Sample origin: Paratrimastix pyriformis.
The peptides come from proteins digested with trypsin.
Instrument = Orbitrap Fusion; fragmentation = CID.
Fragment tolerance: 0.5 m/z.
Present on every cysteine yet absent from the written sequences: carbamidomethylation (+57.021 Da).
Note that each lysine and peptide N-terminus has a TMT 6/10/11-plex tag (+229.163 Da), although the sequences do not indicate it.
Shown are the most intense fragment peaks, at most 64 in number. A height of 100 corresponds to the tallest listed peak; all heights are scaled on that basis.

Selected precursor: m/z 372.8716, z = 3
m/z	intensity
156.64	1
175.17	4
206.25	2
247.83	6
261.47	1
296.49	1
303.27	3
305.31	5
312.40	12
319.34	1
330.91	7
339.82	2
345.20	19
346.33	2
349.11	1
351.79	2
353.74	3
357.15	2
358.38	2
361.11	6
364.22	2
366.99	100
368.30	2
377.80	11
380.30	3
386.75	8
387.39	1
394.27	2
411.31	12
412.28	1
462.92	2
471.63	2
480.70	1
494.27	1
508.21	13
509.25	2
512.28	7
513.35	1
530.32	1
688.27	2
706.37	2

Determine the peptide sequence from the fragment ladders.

Neutral precursor mass: 1115.593 Da, from m/z 372.8716 at charge 3+.

y ions in order from the C-terminus, measured from water plus a proton (19.018):
y1 175.17: +156.15 = R
y3 411.31: +236.14 = a gap that could be H + V
y4 512.28: +100.97 = T
Gap between the last y ion and the whole peptide (MH+): 604.32 = an unassigned stretch

b fragments, read from the N-terminus, starting with one proton (1.007):
b1 345.20: +344.19 = D with the terminal +229.16
b2 508.21: +163.01 = Y
b4 706.37: +198.16 = a gap that could be P + T, or V + V
MH+ less water exceeds the last b ion by 392.22, corresponding to an unassigned stretch

Across the two ladders, b 508.21 to the complement of y 512.28: 97.12 = P

What the steps support is DYPT<236.14>R; they leave the rest open.

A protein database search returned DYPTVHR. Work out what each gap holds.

236.14 Da is VH, whose residues add up to 236.127.
Its calculated mass is 1115.593 Da, and the precursor gives 1115.593.

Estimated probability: 99%
Assignments: 175.17 is y1, 305.31 is y5++, 345.20 is b1, 353.74 is b4++, 366.99 is precursor-H2O+++, 377.80 is y6-H2O++, 386.75 is y6++, 411.31 is y3, 412.28 is y3 iso1, 508.21 is b2, 509.25 is b2 iso1, 512.28 is y4, 513.35 is y4 iso1, 706.37 is b4